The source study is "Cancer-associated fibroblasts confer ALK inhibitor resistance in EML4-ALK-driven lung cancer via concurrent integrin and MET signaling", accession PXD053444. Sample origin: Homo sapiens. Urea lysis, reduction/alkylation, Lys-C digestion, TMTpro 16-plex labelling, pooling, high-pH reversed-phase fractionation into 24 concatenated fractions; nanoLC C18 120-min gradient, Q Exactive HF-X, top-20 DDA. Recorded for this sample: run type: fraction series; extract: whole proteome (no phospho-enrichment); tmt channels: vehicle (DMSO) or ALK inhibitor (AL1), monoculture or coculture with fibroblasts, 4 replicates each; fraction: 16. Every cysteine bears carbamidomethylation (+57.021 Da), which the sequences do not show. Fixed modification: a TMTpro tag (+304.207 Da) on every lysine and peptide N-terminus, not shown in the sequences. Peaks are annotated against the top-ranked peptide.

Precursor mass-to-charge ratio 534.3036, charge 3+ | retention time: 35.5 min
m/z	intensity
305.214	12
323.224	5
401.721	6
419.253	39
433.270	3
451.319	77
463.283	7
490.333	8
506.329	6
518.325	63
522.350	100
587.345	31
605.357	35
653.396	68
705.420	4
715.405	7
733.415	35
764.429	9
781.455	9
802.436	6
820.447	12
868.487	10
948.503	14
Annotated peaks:
- tag ion, 305.214
- b1+, 419.253
- y1+, 451.319
- a2+, 490.333
- b2+, 518.325
- b3-H2O+, 587.345
- b3+, 605.357
- y3+, 653.396
- a4+, 705.420
- b4-H2O+, 715.405
- b4+, 733.415
- y4-NH3+, 764.429
- y4+, 781.455
- b5-H2O+, 802.436
- b5+, 820.447
- y5+, 868.487
- b6+, 948.503
Proposed sequence: NVSQSQMAK, probability 0.99
Share of listed intensity explained: 78%; Protein match: Signal recognition particle subunit SRP54 (SRP54, P61011); Location: 449-457; Protein's organism: Homo sapiens; Observed mass: 1599.889 Da